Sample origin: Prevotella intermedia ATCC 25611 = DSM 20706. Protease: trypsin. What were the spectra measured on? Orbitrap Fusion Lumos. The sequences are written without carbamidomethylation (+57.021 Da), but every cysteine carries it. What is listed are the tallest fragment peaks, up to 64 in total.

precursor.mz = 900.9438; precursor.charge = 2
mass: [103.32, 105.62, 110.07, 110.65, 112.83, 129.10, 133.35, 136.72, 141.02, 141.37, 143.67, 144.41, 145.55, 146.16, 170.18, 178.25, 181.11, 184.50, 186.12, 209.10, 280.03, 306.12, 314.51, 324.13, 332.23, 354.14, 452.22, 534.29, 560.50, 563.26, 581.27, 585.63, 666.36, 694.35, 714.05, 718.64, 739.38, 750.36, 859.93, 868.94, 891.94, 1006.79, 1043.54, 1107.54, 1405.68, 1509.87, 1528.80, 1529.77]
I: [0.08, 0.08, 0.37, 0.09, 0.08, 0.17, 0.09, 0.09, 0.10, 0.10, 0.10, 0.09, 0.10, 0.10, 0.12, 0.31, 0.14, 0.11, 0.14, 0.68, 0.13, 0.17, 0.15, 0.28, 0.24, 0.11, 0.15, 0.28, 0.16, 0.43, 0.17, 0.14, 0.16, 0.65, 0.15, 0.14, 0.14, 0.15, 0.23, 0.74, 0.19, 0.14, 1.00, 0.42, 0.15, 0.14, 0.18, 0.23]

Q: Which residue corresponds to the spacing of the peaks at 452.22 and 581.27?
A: The residue matching the gap of 129.05 is glutamate (E), residue mass 129.04.

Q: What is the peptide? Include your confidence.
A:
1. HADKELPM[+15.9949]ITDSDGKK 99%

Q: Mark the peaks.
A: 332.23 y3, 534.29 y5, 750.36 y7, 1107.54 y10, 739.38 y13²⁺, 209.10 b2, 324.13 b3, 452.22 b4, 581.27 b5, 694.35 b6, 129.10 y1-H2O, 1043.54 y10-CH4SO, 306.12 b3-H2O, 563.26 b5-H2O, 181.11 a2, 666.36 a6, 868.94 prec-CH4SO²⁺, 891.94 prec-H2O²⁺, 186.12 int(GK), 110.07 immonium H

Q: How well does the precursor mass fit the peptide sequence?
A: Error in ppm: +0.4 (calculated m/z 900.9435).

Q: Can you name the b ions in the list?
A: b2, b3, b4, b5 and b6.

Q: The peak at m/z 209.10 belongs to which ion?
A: The identity of the m/z 209.10 peak is b2: the first 2 residues (HA), charge 1+.